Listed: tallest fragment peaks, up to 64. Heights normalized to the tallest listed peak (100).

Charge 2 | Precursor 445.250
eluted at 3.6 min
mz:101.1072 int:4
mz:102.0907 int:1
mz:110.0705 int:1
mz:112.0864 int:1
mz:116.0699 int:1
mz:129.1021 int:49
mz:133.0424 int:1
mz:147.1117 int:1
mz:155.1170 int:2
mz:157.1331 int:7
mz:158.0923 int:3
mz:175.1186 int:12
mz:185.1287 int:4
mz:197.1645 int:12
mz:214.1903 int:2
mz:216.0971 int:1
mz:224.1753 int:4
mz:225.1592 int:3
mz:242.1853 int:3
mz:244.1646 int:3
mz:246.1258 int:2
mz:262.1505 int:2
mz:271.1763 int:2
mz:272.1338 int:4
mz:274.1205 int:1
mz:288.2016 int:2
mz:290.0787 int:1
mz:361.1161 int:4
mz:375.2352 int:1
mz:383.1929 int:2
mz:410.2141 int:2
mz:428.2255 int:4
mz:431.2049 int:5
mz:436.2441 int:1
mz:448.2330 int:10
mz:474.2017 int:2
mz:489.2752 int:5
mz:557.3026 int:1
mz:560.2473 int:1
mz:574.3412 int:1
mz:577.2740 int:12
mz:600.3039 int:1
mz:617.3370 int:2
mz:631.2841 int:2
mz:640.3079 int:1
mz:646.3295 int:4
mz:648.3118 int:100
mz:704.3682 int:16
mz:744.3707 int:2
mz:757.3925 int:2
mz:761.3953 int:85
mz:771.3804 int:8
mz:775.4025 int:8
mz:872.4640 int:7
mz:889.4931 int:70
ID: KLAEC[Carbamidomethyl]IR - very high
PTMs: carbamidomethylation on C5
Formula: C37H68N12O11S
Cleavages seen: 6 of 6
Neutral mass: 888.485 Da
Peak assignments:
648.3118 y5
761.3953 y6
889.4931 parent
175.1186 y1
577.2740 y4
448.2330 y3
157.1331 int. LA-28
431.2049 y3-17
224.1753 b2-18
185.1287 int. LA
361.1161 int. AEC[Carbamidomethyl]
101.1072 a1
242.1853 b2
158.0923 y1-17
225.1592 b2-17
474.2017 int. LAEC[Carbamidomethyl]
631.2841 y5-17
744.3707 y6-17
214.1903 a2
288.2016 y2
271.1763 y2-17
246.1258 int. C[Carbamidomethyl]I-28
274.1205 int. C[Carbamidomethyl]I
436.2441 parent-18^2+
112.0864 immonium R-17
133.0424 immonium C(cam)
560.2473 y4-17
290.0787 int. EC[Carbamidomethyl]

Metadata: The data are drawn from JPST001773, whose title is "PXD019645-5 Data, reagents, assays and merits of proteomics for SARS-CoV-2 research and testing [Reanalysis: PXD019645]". Digestion was done with trypsin. The instrument used was Orbitrap Fusion Lumos.